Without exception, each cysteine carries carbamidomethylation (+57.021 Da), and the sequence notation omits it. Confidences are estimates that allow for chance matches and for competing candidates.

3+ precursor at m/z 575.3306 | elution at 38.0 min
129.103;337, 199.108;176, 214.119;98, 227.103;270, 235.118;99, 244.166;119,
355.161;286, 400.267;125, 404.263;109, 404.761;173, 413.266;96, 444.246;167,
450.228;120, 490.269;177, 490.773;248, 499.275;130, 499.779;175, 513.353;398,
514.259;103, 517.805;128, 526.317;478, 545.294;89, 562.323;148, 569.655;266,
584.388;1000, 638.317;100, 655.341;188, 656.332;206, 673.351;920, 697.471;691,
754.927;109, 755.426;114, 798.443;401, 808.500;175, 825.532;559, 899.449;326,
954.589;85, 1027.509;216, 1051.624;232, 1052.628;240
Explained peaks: 584.388 [y5+]; 673.351 [b6+]; 697.471 [y6+]; 825.532 [y7+]; 526.317 [y9++]; 798.443 [y14++]; 513.353 [y4+]; 129.103 [y1-H2O+]; 899.449 [b8+]; 355.161 [int. QPE]; 227.103 [int. PE]; 569.655 [prec-NH3+++]; 1052.628 [y9+ 13C]; 1051.624 [y9+]; 1027.509 [b9+]; 656.332 [b6-NH3+]; 655.341 [b6-H2O+]; 199.108 [b2-NH3+]; 808.500 [y7-NH3+]; 444.246 [b4+]; 517.805 [y9-NH3++]; 400.267 [y3+]; 450.228 [b8++]; 244.166 [y2+]; 755.426 [y13++ 13C]; 754.927 [y13++]; 514.259 [b9++]; 413.266 [y7++]; 545.294 [b5+]
Matches:
- KSLDTQPEQLALRPK (0.99)
Mods: none | Molecular formula: C75H130N22O24 | Explained intensity: 85% | Bond coverage: 11 of 14 | Source protein: Apoptosis-inducing factor 3 (AIFM3, Q96NN9) | Residues: 240-254 | Protein's organism: Homo sapiens | Observed mass: 1722.970 Da | Order not shown by the fragments: L3-D4, P7-E8, P14-K15

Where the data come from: The sample was sourced from Homo sapiens. The spectra were recorded with HCD fragmentation.